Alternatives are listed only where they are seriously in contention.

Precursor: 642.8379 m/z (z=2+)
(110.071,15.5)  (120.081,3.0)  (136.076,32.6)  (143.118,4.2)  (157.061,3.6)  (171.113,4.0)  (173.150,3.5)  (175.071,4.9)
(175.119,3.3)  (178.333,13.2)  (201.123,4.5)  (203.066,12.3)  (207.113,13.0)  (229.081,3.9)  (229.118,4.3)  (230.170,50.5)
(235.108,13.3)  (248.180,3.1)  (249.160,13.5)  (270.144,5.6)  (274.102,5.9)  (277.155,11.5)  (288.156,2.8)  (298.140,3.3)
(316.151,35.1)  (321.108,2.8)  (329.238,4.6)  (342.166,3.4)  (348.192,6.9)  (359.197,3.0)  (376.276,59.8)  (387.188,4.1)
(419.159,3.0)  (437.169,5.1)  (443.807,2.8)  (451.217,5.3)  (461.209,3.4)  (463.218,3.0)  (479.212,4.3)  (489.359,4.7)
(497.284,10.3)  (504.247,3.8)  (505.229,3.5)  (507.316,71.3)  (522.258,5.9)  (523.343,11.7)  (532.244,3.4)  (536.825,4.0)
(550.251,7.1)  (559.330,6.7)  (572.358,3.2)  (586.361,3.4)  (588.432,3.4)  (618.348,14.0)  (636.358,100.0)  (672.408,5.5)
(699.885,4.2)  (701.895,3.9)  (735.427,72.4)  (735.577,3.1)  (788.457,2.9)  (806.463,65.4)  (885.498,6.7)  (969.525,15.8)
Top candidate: SDLYAVEMK[TMT6plex]
Conf.: confident, 99%
Mods: a TMT 6/10/11-plex tag on K9
Monoisotopic mass: 1283.6634 Da
Error: -1.7 ppm
Backbone bonds with an ion: 7 of 8
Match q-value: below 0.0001
Protein match: Omega-amidase NIT2 (NIT2, Q9NQR4)
Location: 266-274
Residues whose order the peaks leave open: S1-D2
Ion assignments: 136.08 -> imm(Y), 143.12 -> int AV-CO, 171.11 -> int AV, 175.07 -> a2, 201.12 -> int DL-CO, 203.07 -> b2, 207.11 -> int YA-CO, 229.12 -> int DL, 230.17 -> intact tag, 235.11 -> int YA, 249.16 -> int LY-CO, 277.16 -> int LY, 288.16 -> a3, 298.14 -> b3-H2O, 316.15 -> b3, 348.19 -> int LYA, 376.28 -> y1, 451.22 -> a4, 463.22 -> int DLYA, 479.21 -> b4, 507.32 -> y2, 522.26 -> a5, 532.24 -> b5-H2O, 550.25 -> b5, 618.35 -> y3-H2O, 636.36 -> y3, 735.43 -> y4, 788.46 -> y5-H2O, 806.46 -> y5, 969.53 -> y6

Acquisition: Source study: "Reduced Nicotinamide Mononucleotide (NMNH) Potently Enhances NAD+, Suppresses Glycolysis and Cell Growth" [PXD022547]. The origin of the sample is Homo sapiens. Recorded for this sample: material: cultured cells. For digestion, trypsin was used. Run on Orbitrap Fusion Lumos, fragmented with HCD.